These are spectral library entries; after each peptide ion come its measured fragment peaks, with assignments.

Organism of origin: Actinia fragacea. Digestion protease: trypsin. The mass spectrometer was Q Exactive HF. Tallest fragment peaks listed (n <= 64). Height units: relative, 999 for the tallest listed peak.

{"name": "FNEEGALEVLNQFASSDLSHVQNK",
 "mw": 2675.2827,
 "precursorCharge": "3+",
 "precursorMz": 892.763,
 "mzs": [102.0548,120.0805,129.1019,147.1120,217.0960,226.0811,228.1333,229.1173,234.1225,242.1486,243.1080,243.1322,244.0916,245.0910,261.1545,262.1173,263.1380,332.1593,342.2009,356.1907,369.1389,371.1887,372.1864,374.1320,389.2127,390.1755,391.1592,446.2444,470.2588,475.1795,482.2227,488.2802,500.2334,503.1737,564.3002,565.3016,625.3376,631.2327,648.2570,660.3387,712.3699,744.3152,787.8780,797.3730,825.4490,844.4197,940.4802,949.4664,958.4760,1015.0189,1027.5099,1070.5282,1079.0438,1114.5439,1143.5662,1185.5806,1199.5786,1208.0828,1315.6108,1332.6464,1443.6696,1460.7052,1574.7467,1687.8300],
 "intensities": [58,999,77,58,238,67,88,75,82,63,118,105,171,233,162,621,85,69,105,57,77,88,56,128,128,56,213,59,89,83,75,144,62,57,92,157,139,73,53,56,173,61,123,60,141,111,100,58,125,89,185,55,130,386,78,434,52,65,54,313,58,80,215,109],
 "label": ["Imm-E","Imm-F","y1-H2O+","y1+","","internal NE-H2O","internal LN","internal EV","a2+","internal GAL","internal NQ","internal LE","internal NE","b2-NH3+","y2+","b2+","","","internal LEV","internal LNQ","","internal EGAL","y3-NH3+","b3-NH3+","y3+","internal NQF","b3+","","","","","y4+","","b4-NH3+","","","y5+","b6-NH3+","b6+","","y6+","b7-NH3+","y14++","","y7+","y15++","y8+","y17-H2O++","y17++","y18++","y9+","y20-NH3++","y20++","y10+","y21++","y11+","","y22++","y12-NH3+","y12+","y13-NH3+","y13+","y14+","y15+"]}
Estimated confidence: probable, 90%

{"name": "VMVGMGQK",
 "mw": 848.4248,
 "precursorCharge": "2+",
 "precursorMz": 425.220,
 "mzs": [101.0710,104.0527,110.0962,120.0804,129.1017,130.0857,136.0751,141.0651,147.1121,155.1172,158.0916,158.0992,159.0757,175.1181,186.0862,187.0704,187.1070,189.0681,191.1170,203.1203,210.9487,219.1119,226.1176,230.1120,231.1151,233.1634,246.1549,247.1066,255.1439,258.1435,263.1157,275.1696,278.1122,302.0967,315.1652,318.1229,331.1958,332.1908,335.1485,343.2068,357.2482,375.1962,433.2214,448.2316,450.7399,456.1878,458.2337,463.2306,473.2151,474.2645,520.2519,547.2996,573.3325,601.3073,602.2922,619.3198,630.2804,662.3253,664.3217,675.3654,687.3764,701.3167,750.3578,803.4166],
 "intensities": [73,159,39,696,208,79,353,50,171,898,40,44,467,226,46,223,89,45,230,999,56,56,44,42,344,61,62,62,70,79,47,50,83,156,50,83,51,245,105,140,55,59,43,246,162,41,101,94,47,85,526,207,78,44,50,898,260,329,40,67,74,160,344,40],
 "label": ["Imm-Q","Imm-M","","","y1-H2O+","y1-NH3+","","","y1+","","","","","","","","","","","a2+","","","","","b2+","","","","","y2-NH3+","","y2+","","","y3-NH3+","","","y3+","","","","","","","","","","y4+","","","y5+","","","","y6-NH3+","y6+","","","","","","","y7+",""]}
Estimated confidence: confident, 99%

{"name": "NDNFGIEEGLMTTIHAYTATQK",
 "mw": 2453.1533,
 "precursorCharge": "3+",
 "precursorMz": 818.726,
 "mzs": [101.0710,120.0807,129.1018,136.0751,143.1170,147.1121,148.0594,171.1119,172.0706,183.1485,184.0716,197.1277,201.1228,211.1427,215.1382,223.1065,230.0764,251.1017,253.1170,258.1435,262.1024,262.1172,275.1703,300.1544,310.2102,312.1545,314.1439,319.1222,327.0917,344.1183,369.2116,380.1426,468.2782,491.1849,497.2311,531.1771,548.2987,567.2982,610.3093,644.2618,683.3466,711.3596,712.3647,768.3924,782.3975,807.4540,832.9135,888.4295,897.4305,919.4609,954.4853,959.4880,982.4854,1032.5355,1072.5652,1208.6864,1209.6997,1234.6324,1268.6844,1355.3270,1365.6803,1366.6709,1535.7773,2417.1702],
 "intensities": [147,578,196,247,200,256,168,217,150,175,162,203,174,200,147,344,999,451,163,245,218,186,150,198,203,147,171,162,159,702,411,351,288,258,188,173,305,161,144,163,144,180,191,232,325,170,306,275,326,718,145,326,611,188,232,165,244,366,156,143,270,327,150,195],
 "label": ["Imm-Q","Imm-F","y1-H2O+","Imm-Y","internal GI-CO","y1+","","internal GI","","","","internal TI-H2O","","","internal TI","","b2+","","","y2-NH3+","","internal NF","y2+","internal GIE","","","","","b3-NH3+","b3+","","","","b4+","","b5-NH3+","y5+","y10++","","b6-NH3+","y12++","y6+","","y14++","y7+","","y15++","y16-H2O++","y16++","y8+","","","y18++","y9+","","","","y11+","","","y12+","","y14+",""]}
Estimated confidence: confident, 99%

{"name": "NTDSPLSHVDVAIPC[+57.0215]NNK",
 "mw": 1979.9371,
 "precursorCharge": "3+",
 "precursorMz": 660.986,
 "mzs": [102.0547,104.0527,110.0710,120.0804,129.0653,129.1016,130.0492,130.0856,136.0751,143.0807,145.0599,147.1120,171.0756,171.1118,173.0547,185.1274,187.0705,188.1019,198.0864,199.0703,216.0968,244.0916,248.1591,284.0858,300.1531,302.0964,310.1742,316.6429,350.1325,372.1317,373.1870,375.1969,416.1383,425.2006,433.1713,486.1726,518.1848,524.7349,535.2274,563.2065,588.2628,615.2523,632.2781,634.2756,659.2993,736.3577,745.3606,758.3676,776.3728,782.3944,816.3968,819.4336,825.9109,883.4243,905.4348,932.5165,934.9224,950.4498,1019.4593,1020.4664,1021.4828,1030.4930,1129.5603,1134.5702],
 "intensities": [138,102,94,99,54,143,45,52,141,118,48,125,143,74,109,50,47,221,45,69,239,58,67,57,47,89,265,119,67,46,50,67,53,120,48,49,74,48,60,63,132,109,999,83,354,112,117,271,44,86,71,46,49,66,138,48,58,43,88,119,91,115,55,63],
 "label": ["","","Imm-H","","","y1-H2O+","","y1-NH3+","","","","y1+","","internal VA","","internal AI","","y3++","b2-H2O+","b2-NH3+","b2+","","","","","","","y5++","","internal PC[+57.0215]N","y6++","y3+","","","","internal PC[+57.0215]NN","","b10-H2O++","y4+","","","y5-NH3+","y5+","","","","y6+","","","y14++","y7+","","y15++","y16++","","","","","","","","y9+","y10+",""]}
Estimated confidence: confident, 99%